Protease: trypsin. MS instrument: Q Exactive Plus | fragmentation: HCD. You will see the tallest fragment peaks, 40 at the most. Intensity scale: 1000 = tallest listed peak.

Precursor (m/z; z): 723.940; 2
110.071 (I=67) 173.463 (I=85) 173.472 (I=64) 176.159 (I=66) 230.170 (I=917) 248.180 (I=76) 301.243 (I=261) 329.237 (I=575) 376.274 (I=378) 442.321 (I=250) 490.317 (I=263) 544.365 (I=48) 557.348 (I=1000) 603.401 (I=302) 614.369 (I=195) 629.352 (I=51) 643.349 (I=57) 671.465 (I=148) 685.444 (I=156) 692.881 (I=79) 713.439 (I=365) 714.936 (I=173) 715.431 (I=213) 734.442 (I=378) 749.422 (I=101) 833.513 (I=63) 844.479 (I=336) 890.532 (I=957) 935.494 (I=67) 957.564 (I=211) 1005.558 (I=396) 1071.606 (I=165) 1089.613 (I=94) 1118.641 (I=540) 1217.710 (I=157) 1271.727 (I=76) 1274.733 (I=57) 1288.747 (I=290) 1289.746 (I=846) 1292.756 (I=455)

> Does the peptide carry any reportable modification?
Yes. Modification(s): a TMT 6/10/11-plex tag on the N-terminus and a TMT 6/10/11-plex tag on K9.

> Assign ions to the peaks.
557.348 = b(3); 890.532 = y(6); 230.170 = tag ion; 329.237 = b(1); 1118.641 = y(8); 1005.558 = y(7); 376.274 = y(1); 734.442 = y(4); 713.439 = b(5); 844.479 = b(6); 603.401 = y(3); 490.317 = y(2); 301.243 = a(1); 442.321 = b(2); 715.431 = parent-NH3++; 957.564 = b(7); 614.369 = b(4); 714.936 = parent-H2O++; 1071.606 = b(8); 685.444 = a(5); 833.513 = y(5)

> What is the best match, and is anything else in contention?
- [+229.1629]-VLDGVMLNK[+229.1629]: 99%

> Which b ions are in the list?
b1, b2, b3, b4, b5, b6, b7 and b8.

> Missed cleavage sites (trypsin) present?
None present.